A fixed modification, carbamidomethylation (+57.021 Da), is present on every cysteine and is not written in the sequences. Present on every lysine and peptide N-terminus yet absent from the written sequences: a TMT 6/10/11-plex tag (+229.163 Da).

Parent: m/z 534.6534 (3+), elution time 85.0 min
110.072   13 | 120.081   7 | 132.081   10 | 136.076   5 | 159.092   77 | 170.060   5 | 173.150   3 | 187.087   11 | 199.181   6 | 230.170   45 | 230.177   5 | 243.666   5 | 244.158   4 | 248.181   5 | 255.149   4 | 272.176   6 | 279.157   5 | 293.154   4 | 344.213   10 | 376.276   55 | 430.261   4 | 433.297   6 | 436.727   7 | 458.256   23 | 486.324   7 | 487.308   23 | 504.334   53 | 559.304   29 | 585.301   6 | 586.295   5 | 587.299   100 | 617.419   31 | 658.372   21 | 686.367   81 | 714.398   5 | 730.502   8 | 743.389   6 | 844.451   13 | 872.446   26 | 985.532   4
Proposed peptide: NNEVWLIQK [99%]
Formula: C68[13C]8H122N16[15N]2O19
Monoisotopic mass: 1600.9343 Da
Error: +2.6 ppm
Protein's organism: Homo sapiens
Marked peaks: 376.276 -> y1; 504.334 -> y2; 617.419 -> y3; 730.502 -> y4; 344.213 -> b1; 458.256 -> b2; 587.299 -> b3; 686.367 -> b4; 872.446 -> b5; 985.532 -> b6; 486.324 -> y2-H2O; 487.308 -> y2-NH3; 244.158 -> y2-NH3++; 430.261 -> a2; 559.304 -> a3; 658.372 -> a4; 844.451 -> a5; 159.092 -> Imm-W; 230.170 -> tag ion

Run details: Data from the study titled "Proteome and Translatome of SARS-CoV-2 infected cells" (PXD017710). Species sampled: Homo sapiens. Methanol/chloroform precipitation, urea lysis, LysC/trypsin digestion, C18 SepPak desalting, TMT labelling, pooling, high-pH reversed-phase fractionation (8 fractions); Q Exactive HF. Experimental condition: run type: fraction series; material: cells; fraction: 6. Protease: trypsin. Acquisition details: instrument Q Exactive HF, fragmentation HCD.